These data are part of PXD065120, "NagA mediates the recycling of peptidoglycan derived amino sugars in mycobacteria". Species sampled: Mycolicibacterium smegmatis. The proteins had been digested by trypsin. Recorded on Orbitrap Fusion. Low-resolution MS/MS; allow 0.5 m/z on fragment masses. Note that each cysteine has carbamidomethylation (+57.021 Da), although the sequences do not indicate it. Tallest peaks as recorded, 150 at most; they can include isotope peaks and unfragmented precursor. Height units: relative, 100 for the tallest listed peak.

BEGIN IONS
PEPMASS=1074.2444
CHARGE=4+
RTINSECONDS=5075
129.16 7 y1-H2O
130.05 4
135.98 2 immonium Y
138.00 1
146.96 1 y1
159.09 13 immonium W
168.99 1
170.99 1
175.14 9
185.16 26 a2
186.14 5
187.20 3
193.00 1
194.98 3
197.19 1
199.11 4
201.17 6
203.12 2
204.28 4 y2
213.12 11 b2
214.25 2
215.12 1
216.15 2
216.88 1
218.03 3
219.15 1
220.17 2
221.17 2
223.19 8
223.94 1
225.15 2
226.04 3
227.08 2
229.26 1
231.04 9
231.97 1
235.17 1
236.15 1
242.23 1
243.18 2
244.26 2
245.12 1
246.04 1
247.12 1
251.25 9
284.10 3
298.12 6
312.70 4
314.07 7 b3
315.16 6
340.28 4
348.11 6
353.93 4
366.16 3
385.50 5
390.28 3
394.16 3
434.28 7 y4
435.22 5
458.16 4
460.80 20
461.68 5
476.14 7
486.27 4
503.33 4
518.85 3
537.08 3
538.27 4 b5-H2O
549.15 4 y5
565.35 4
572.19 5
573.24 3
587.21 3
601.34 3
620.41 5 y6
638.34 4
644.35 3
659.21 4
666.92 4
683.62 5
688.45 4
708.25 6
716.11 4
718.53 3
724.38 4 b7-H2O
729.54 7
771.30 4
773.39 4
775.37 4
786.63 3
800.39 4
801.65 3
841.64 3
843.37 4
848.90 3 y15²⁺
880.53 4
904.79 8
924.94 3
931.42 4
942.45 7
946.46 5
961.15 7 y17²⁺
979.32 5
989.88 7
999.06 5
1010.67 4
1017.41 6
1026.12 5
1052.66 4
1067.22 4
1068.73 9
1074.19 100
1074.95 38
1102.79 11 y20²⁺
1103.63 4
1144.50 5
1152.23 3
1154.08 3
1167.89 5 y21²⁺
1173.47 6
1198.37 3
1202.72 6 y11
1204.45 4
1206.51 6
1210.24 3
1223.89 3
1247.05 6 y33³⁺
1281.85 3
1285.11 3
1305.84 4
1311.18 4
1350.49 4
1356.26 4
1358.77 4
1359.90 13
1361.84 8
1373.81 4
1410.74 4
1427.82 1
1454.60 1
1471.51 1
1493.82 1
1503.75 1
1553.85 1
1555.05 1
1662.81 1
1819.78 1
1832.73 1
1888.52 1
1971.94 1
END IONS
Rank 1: LVTEIEGAWKPDQYSNQMGPESHYETTGPEIWADTEGK, 90%
Chemical formula: C189H277N47O66S
Calculated mass: 4292.9484 Da
Intensity explained: 17%
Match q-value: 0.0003
Protein: Cystathionine beta-synthase (MSMEG_5270, A0R2X8)
Position in protein: 135-172
Residues whose order the peaks leave open: L1-V2, E4-I5, E6-Q17, G19-E21, S22-H23, Y24-T27, G28-W32, T35-E36